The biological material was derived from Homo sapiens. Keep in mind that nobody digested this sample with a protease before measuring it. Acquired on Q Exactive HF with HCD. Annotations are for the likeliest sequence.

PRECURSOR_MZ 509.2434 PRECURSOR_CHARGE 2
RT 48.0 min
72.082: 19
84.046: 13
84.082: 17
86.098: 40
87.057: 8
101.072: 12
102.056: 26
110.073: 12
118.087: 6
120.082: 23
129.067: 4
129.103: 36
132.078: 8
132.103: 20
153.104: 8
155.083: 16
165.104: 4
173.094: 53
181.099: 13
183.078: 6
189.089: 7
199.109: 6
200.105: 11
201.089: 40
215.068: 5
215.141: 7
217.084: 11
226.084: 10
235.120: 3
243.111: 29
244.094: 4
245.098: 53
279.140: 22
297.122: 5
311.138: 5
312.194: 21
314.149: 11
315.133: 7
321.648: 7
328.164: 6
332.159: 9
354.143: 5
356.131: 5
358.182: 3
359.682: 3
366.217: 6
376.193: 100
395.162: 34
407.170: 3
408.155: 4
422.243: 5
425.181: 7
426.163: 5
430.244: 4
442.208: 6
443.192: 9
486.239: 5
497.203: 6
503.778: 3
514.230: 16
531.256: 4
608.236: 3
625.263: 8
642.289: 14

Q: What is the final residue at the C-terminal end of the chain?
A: L/I, that is, leucine or isoleucine.

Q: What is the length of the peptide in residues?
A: The peptide has 9 residues.

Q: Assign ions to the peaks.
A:
- Imm-E-H2O, 84.046
- Imm-L/I, 86.098
- Imm-N, 87.057
- Imm-Q, 101.072
- Imm-E, 102.056
- y1, 132.103
- a2, 173.094
- b2-H2O, 183.078
- internal QA, 200.105
- b2, 201.089
- y2-CH4SO, 215.141
- internal EN-H2O, 226.084
- internal NQ, 243.111
- internal EN, 244.094
- internal PM(ox), 245.098
- y2, 279.140
- b3-H2O, 297.122
- y3-CH4SO, 312.194
- internal NQA, 314.149
- b3, 315.133
- internal QAQ, 328.164
- y3-H2O, 358.182
- y3, 376.193
- b4-H2O, 425.181
- b4-NH3, 426.163
- internal NQAQ, 442.208
- b4, 443.192
- y4-H2O, 486.239
- b5-NH3, 497.203
- b5, 514.230
- b6-NH3, 625.263
- b6, 642.289

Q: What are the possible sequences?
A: AENQAQPM(ox)L, probability 99%

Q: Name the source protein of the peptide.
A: Protein scribble homolog (SCRIB, Q14160), residues 388 to 396.

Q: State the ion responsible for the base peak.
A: The peak at m/z 376.193 comes from y3, that is, the last 3 residues (PML), charge 1+.

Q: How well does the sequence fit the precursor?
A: m/z calculated: 509.2371. Resulting error: +12.3 ppm.

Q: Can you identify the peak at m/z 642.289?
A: m/z 642.289 corresponds to b6, i.e. the first 6 residues (AENQAQ), charge 1+.